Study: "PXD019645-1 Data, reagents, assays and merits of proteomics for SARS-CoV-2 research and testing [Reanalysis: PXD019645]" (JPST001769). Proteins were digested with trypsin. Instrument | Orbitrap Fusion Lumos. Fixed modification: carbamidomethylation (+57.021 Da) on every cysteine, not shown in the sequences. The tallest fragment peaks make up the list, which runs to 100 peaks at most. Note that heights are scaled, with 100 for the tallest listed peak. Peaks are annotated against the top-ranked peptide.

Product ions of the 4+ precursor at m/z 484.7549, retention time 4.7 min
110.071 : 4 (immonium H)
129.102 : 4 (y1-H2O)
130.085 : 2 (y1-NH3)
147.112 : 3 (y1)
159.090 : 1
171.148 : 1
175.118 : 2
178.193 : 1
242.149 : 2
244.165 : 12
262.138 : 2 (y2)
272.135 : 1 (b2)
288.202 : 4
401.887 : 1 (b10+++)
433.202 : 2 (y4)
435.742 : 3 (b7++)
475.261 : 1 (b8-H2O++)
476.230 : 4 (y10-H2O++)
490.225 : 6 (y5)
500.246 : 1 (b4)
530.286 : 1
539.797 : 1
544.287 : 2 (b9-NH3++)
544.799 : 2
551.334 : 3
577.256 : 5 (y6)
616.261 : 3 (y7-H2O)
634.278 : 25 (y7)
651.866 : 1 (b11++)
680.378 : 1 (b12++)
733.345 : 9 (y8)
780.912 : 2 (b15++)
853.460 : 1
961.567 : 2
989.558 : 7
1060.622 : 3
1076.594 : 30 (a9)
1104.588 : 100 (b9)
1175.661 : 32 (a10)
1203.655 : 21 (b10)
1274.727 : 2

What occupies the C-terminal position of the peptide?
Lysine [K].

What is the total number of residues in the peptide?
Residue count: 18.

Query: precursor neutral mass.
First m/z − 1.00728, then × 4: 1934.990 Da.

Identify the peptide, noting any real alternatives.
DRVETLRPHVVGSGGNDK - 0.99

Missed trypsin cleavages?
1 skipped, after R2.

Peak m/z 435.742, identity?
m/z 435.742 is assigned as b7++, that is, the first 7 residues (DRVETLR), charge 2+.